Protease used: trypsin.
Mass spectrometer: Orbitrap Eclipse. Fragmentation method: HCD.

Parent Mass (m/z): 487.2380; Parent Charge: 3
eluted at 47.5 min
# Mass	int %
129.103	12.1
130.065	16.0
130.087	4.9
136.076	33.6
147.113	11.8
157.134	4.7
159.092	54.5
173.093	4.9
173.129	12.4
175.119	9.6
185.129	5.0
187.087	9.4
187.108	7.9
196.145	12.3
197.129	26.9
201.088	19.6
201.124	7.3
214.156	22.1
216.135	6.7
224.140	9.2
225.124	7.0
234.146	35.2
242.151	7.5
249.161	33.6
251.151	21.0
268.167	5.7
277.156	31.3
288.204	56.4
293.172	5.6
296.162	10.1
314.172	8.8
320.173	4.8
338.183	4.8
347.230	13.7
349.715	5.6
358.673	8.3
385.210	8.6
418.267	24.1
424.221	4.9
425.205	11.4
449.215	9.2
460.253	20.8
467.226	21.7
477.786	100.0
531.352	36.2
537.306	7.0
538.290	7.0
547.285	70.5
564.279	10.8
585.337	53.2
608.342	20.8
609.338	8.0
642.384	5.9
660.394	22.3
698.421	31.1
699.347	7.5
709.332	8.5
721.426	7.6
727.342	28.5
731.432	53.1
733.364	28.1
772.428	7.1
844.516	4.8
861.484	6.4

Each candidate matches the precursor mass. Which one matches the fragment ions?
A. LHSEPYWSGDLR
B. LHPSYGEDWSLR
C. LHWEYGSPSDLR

LHSEPYWSGDLR, candidate A. Matched ions (b and y): 10 for A, 3 for B and 3 for C.

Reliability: high
Assigned peaks:
mz,ion
175.119,y1
288.204,y2
460.253,y4
547.285,y5
733.364,y6
251.151,b2
338.183,b3
467.226,b4
564.279,b5
727.342,b6
358.673,y6-NH3++
320.173,b3-H2O
449.215,b4-H2O
709.332,b6-H2O
699.347,a6
136.076,immonium Y
159.092,immonium W
Probably mixed in: QLAELAISK/2 at m/z 486.79, with y1 147.113, y2 234.146, b2 242.151, y3 347.230, y4 418.267, y5 531.352, y6 660.394, y7 731.432, y8 844.516